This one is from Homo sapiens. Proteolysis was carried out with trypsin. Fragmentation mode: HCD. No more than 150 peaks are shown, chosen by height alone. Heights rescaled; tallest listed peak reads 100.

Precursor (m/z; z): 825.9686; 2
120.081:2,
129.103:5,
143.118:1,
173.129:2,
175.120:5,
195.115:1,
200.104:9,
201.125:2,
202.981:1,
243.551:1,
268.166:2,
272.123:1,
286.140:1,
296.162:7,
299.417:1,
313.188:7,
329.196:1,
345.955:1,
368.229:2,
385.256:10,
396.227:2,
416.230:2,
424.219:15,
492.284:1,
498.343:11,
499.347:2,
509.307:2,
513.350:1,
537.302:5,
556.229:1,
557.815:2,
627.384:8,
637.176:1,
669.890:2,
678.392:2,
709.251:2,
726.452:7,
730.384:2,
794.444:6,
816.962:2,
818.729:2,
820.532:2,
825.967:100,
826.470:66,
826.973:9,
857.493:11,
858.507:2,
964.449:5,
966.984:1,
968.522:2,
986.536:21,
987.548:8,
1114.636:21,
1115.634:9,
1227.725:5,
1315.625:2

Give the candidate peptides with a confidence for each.
(pyro)-QLAQIKEMVELPLR [very high]

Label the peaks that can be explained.
y1 = 175.120 | y3 = 385.256 | y4 = 498.343 | y5 = 627.384 | y6 = 726.452 | y7 = 857.493 | y8 = 986.536 | y9 = 1114.636 | y9²⁺ = 557.815 | y10 = 1227.725 | y11²⁺ = 678.392 | b3 = 296.162 | b4 = 424.219 | b5 = 537.302 | b7 = 794.444 | y3-NH3 = 368.229 | y8-H2O = 968.522 | a3 = 268.166 | a4 = 396.227 | a5 = 509.307 | p-H2O²⁺ = 816.962 | p²⁺ = 825.967 | int AQ = 200.104 | int LAQ = 313.188 | y4 13C = 499.347 | p²⁺ 13C = 826.470 | p²⁺ 13C2 = 826.973 | y9 13C = 1115.634

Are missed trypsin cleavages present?
No cut occurred after K6, so the count is 1.

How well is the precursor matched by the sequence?
Error in ppm: +3.1 (calculated m/z 825.9660).